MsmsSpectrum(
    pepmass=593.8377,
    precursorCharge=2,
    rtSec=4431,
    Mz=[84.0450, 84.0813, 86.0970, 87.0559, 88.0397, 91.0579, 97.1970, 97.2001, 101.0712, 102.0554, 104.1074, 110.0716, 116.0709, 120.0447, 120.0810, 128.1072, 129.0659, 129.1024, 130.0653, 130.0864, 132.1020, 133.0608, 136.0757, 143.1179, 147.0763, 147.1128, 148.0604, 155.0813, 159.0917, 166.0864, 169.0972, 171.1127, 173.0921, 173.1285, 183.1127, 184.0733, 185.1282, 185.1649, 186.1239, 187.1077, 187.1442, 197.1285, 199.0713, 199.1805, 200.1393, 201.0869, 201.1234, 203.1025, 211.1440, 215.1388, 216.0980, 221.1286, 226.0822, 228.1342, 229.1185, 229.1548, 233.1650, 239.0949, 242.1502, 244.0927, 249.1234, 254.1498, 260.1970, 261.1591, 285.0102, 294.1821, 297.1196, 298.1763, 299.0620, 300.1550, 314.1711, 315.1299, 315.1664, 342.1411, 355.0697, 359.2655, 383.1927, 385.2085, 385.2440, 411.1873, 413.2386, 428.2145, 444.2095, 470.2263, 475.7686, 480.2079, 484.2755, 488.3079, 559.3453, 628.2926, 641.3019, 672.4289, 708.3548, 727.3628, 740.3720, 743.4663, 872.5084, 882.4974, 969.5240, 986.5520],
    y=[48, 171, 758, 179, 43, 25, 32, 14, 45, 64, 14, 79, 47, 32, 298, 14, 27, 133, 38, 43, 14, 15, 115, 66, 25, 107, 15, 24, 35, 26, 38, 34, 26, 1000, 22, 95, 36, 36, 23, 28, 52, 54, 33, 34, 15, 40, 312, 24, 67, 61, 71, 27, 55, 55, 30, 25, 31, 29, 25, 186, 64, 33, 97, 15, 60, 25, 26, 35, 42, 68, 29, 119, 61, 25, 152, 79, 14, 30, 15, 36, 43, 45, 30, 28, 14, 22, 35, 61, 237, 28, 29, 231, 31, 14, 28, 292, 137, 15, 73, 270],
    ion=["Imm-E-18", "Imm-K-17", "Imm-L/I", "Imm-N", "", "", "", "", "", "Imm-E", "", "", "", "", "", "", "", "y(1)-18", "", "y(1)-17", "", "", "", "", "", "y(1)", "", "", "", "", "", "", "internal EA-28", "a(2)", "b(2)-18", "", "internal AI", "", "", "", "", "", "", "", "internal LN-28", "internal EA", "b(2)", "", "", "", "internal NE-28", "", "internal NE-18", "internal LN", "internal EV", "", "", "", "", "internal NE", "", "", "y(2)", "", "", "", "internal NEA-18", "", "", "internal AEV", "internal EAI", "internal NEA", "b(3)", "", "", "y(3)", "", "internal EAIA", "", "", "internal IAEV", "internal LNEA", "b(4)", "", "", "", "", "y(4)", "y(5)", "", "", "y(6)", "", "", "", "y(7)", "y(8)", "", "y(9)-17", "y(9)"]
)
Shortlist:
1. SLNEAIAEVLK, probability 99%
Chemical formula: C52H91N13O18 | Mass error: +0.3 ppm | Observed mass: 1185.661 Da

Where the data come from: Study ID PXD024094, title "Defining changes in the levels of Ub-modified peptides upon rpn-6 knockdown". The sample analysed here came from Caenorhabditis elegans. Experimental condition: material: whole worms; genotype: wild type; time: day 5 of adulthood; extract: diGly (K-ε-GG) peptide enrichment; treatment: vector RNAi (control). The peptides come from proteins digested with trypsin. The instrument was Q Exactive HF, and the fragmentation method was HCD.